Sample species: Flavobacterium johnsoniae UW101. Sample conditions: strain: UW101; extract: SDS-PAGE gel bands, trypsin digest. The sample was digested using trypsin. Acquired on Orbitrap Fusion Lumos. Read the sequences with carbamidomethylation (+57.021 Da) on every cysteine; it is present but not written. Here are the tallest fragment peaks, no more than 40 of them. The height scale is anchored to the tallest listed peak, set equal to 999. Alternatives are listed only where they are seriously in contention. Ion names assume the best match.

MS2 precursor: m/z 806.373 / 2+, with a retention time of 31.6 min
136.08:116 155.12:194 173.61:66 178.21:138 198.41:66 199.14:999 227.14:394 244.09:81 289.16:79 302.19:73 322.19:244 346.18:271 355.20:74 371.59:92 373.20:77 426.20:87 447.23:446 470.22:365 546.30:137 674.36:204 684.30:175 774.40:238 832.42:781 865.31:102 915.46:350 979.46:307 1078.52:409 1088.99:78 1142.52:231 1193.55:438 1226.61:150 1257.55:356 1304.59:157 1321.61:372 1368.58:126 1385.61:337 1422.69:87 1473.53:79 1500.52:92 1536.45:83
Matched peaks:
* 199.14 = a(2)
* 832.42 = y(9)
* 447.23 = y(5)
* 1193.55 = y(12)-CH4SO
* 1078.52 = y(11)-CH4SO
* 227.14 = b(2)
* 1321.61 = y(13)-CH4SO
* 470.22 = b(4)
* 1257.55 = y(12)
* 915.46 = y(10)-CH4SO
* 1385.61 = y(13)
* 979.46 = y(10)
* 346.18 = y(4)
* 1142.52 = y(11)
* 674.36 = y(7)
* 684.30 = y(13)-H2O 2+
* 546.30 = y(6)
* 1368.58 = y(13)-NH3
* 136.08 = imm Y
* 244.09 = internal-QD
* 289.16 = y(3)
* 355.20 = b(3)
Ranked matches:
1) [+26.0157]-TVQDYM[+15.9949]GTQVTGGGR 75%
Neutral mass: 1610.731 Da